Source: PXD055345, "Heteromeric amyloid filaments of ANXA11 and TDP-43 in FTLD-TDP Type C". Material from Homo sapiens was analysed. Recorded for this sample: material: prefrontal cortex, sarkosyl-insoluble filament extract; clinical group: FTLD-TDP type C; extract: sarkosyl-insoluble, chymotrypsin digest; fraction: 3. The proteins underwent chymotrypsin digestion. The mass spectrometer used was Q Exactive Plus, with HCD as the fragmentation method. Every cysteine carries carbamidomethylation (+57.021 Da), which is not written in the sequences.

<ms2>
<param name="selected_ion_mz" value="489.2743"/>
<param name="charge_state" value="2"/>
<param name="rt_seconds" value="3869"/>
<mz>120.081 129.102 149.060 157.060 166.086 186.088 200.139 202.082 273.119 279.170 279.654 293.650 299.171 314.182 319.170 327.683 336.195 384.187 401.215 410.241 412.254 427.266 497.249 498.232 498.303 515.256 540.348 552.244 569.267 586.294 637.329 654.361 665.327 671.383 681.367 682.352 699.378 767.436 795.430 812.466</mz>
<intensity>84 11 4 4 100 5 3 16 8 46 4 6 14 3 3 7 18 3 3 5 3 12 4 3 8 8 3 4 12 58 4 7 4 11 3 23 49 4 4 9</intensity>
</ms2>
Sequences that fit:
* SNAKNAILF, 99%
Calculated monoisotopic mass: 976.5342 Da
Matched intensity: 84%
Backbone bonds with an ion: 7 of 8
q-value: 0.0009
Source protein: AP-2 complex subunit alpha-1 (AP2A1, O95782)
Residues: 303-311
Taxon: Homo sapiens
Cleavage: one end was not made by the enzyme
Fragment ions:
  166.086 y1
  279.170 y2
  202.082 b2
  273.119 b3
  401.215 b4
  515.256 b5
  586.294 b6
  293.650 b6^2
  699.378 b7
  812.466 b8
  384.187 b4-17
  497.249 b5-18
  498.232 b5-17
  569.267 b6-17
  681.367 b7-18
  682.352 b7-17
  795.430 b8-17
  671.383 a7
  186.088 internal NA
  200.139 internal AK
  299.171 internal NAI
  314.182 internal NAK
  412.254 internal NAIL
  427.266 internal KNAI
  120.081 immonium F